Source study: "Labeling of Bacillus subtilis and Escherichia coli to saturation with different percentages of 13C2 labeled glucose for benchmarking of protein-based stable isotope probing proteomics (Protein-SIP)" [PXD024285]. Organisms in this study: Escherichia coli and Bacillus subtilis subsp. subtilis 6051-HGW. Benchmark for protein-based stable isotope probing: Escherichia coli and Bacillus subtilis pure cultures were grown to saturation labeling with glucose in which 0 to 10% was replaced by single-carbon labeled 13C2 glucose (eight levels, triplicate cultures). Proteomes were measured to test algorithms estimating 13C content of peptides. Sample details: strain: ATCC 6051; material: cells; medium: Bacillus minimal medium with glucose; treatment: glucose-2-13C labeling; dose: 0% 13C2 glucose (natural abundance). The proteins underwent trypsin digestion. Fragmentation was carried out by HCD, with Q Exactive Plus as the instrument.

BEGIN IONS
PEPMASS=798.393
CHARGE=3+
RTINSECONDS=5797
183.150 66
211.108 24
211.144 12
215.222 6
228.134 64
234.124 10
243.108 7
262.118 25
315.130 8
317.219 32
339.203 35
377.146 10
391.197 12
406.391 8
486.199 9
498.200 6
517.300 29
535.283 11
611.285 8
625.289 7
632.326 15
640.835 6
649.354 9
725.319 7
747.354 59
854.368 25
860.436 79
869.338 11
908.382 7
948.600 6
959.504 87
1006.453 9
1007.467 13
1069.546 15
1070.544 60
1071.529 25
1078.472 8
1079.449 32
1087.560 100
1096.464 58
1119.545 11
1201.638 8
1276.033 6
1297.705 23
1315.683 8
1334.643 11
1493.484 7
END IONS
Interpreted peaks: 1087.560 y10, 959.504 y9, 860.436 y8, 183.150 PI-CO internal, 228.134 b2, 1070.544 y10-NH3, 747.354 y7, 1096.464 b10, 339.203 PIQ internal, 317.219 y3, 1079.449 b10-NH3, 517.300 y5, 854.368 b7, 211.108 b2-NH3, 1297.705 y12, 632.326 y6, 1069.546 y10-H2O, 211.144 PI internal, 391.197 b3, 535.283 y10-H2O^2, 649.354 y12^2, 315.130 NEA internal, 1078.472 b10-H2O, 611.285 b5, 725.319 b6, 908.382 b8-NH3, 243.108 AGN internal, 498.200 YGYN internal, 640.835 y12-NH3^2
Putative peptide: VQYGYNEAGNPIQVIDDAEGLK (confidence 99%)
Mods: none
Chemical formula: C105H161N27O37
Calculated mass: 2392.1547 Da
Matched intensity: 83%
Backbone bonds with an ion: 13 of 21
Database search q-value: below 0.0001
Source protein: tRNA nuclease WapA (wapA, Q07833)
Protein positions: 1157-1178
Measured neutral mass: 2392.157 Da
Order taken from the database: V1-Q2, G4-Y5, A8-N10, P11-I12, A18-E19, G20-K22